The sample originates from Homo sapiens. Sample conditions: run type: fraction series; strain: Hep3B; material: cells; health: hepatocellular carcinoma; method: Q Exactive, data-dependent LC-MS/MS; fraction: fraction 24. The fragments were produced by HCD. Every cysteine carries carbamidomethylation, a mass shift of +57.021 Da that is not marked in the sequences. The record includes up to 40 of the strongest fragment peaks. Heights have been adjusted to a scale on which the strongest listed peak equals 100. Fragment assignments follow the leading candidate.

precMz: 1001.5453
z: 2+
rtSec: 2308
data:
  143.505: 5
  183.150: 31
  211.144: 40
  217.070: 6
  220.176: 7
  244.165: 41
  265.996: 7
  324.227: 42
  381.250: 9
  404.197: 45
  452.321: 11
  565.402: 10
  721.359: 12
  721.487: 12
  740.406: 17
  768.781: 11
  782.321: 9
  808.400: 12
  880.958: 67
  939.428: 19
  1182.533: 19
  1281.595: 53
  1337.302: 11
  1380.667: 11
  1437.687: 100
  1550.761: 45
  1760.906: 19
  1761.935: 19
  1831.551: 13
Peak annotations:
- internal LP-CO, 183.150
- internal LP, 211.144
- y2, 244.165
- internal LPI, 324.227
- internal PIIG, 381.250
- y3, 404.197
- b4, 452.321
- b5, 565.402
- y6, 721.359
- b7, 721.487
- y7, 808.400
- y16++, 880.958
- y8, 939.428
- y10, 1182.533
- y11, 1281.595
- y12, 1380.667
- y13, 1437.687
- y14, 1550.761
- y16, 1760.906
Candidate: KLPIIGVVENMSGFICPK
Reliability: 99%
Runners-up: none
Mods: only the fixed ones
Cleavages seen: 11 of 17
Protein match: Cytosolic Fe-S cluster assembly factor NUBP1 (NUBP1, P53384)
Taxon: Homo sapiens
Precursor neutral mass: 2001.076 Da